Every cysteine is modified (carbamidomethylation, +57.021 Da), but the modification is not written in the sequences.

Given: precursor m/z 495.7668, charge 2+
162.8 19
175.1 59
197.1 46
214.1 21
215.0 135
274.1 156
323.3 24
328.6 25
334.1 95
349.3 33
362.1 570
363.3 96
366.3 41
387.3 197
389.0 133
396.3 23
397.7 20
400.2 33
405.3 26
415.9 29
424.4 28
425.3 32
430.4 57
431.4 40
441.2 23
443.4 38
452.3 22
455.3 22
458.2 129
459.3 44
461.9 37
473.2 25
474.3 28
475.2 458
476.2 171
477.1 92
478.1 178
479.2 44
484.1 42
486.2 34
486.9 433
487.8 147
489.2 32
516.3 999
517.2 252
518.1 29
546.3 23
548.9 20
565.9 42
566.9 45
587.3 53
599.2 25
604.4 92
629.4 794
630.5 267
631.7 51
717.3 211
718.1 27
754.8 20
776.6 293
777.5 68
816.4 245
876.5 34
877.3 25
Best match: LCAERSVR - leaning, 70%
Measured neutral mass: 989.519 Da
Explained peaks:
175.1	y1
274.1	b2 or y2
474.3	b4
486.9	precursor-H2O 2+
717.3	y6 or b6
816.4	b7

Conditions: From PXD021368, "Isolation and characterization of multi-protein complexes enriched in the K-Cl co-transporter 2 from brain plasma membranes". Sample source (organism): Mus musculus. Conditions of this sample: material: forebrain plasma membrane. Instrument: LTQ Orbitrap Velos. Fragments were measured at unit resolution, so match them within 0.5 m/z.